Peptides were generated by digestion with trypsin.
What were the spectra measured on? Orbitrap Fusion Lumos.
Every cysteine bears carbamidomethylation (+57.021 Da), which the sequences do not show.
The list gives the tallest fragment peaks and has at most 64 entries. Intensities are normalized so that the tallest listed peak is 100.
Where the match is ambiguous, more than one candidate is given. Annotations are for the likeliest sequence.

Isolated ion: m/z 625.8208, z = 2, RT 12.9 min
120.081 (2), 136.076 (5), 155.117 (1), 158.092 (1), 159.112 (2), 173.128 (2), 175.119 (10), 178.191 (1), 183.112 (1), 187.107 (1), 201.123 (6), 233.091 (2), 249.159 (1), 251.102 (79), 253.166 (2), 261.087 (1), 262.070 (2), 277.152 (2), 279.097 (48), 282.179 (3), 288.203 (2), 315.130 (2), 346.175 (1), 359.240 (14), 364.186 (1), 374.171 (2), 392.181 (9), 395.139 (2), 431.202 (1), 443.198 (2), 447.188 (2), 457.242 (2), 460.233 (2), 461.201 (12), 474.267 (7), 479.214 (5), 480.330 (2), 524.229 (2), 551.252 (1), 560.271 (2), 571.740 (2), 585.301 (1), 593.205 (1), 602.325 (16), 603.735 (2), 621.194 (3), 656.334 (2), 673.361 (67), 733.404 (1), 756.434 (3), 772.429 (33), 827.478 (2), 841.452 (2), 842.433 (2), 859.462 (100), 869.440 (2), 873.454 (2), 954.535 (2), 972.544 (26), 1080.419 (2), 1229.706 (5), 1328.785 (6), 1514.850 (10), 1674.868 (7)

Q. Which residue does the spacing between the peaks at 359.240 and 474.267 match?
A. Spacing 115.027 -> aspartate (D), residue mass 115.027.

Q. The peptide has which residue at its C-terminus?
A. Arginine, i.e. R.

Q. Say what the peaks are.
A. y1 (175.119), y2 (288.203), y3 (359.240), y4 (474.267), y5 (602.325), y6 (673.361), y7 (772.429), y8 (859.462), y9 (972.544), b2 (279.097), b3 (392.181), b4 (479.214), y1-NH3 (158.092), y4-NH3 (457.242), y5-NH3 (585.301), y6-NH3 (656.334), y8-H2O (841.452), y8-NH3 (842.433), y9-H2O (954.535), b2-H2O (261.087), b3-H2O (374.171), b4-H2O (461.201), b5-H2O (560.271), a2 (251.102), a3 (364.186), internal SV-CO (159.112), internal LS-CO (173.128), internal LS-H2O (183.112), internal SV (187.107), internal LS (201.123), internal YL-CO (249.159), internal YL (277.152), internal AQD (315.130), imm. Y (136.076)

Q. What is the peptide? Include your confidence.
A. DYLSVAQDALR
Match probability: 0.99
Alternative assignments: none

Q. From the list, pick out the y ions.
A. y1, y2, y3, y4, y5, y6, y7, y8 and y9.

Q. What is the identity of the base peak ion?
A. At m/z 859.462: y8, corresponding to the last 8 residues (SVAQDALR), charge 1+.

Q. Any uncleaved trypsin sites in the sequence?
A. Missed sites: 0.

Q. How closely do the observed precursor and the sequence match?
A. Theory gives m/z 625.8224; the error is then -2.6 ppm.